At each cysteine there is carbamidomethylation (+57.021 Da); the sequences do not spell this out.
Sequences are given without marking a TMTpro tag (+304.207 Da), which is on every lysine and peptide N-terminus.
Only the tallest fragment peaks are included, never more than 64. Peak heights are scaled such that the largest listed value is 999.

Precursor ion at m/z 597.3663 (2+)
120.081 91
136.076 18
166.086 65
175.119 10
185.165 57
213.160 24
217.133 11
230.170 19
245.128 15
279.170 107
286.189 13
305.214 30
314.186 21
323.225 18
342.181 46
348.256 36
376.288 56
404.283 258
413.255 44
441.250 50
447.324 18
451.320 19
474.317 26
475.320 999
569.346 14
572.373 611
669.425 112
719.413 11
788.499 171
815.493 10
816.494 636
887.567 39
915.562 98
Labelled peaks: 166.086 is y1 +F; 279.170 is y2 +L; 719.413 is y6; 404.283 is b1 +V; 475.320 is b2 +A; 572.373 is b3 +P; 669.425 is b4 +P; 816.494 is b5 +F; 915.562 is b6 +V; 376.288 is a1; 447.324 is a2; 788.499 is a5; 887.567 is a6; 185.165 is VL-CO internal; 213.160 is VL internal; 217.133 is PF-CO internal; 245.128 is PF internal; 342.181 is PPF internal; 441.250 is PPFV internal; 120.081 is imm F; 305.214 is cleaved tag
Proposed sequence: VAPPFVLF
Chance of being right: 99%
Elemental formula: C55[13C]7H93N9[15N]2O12; Theoretical neutral mass: 1192.7181 Da; Intensity explained: 93%; Bond coverage: 7 of 7; Source protein: Cytochrome b-c1 complex subunit 8 (Uqcrq, Q7TQ16); Position in protein: 49-56; Organism: Rattus norvegicus; Peptide ends: one end was not made by the enzyme; Order not fixed by the main ion series: none

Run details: The material is from Rattus norvegicus. Sample conditions: material: hippocampus; time: young adult (8 weeks old at start); tmt mix: ethanol gavage and water gavage rats; fraction: 20. Proteins were proteolysed with trypsin. Source instrument: Q Exactive HF.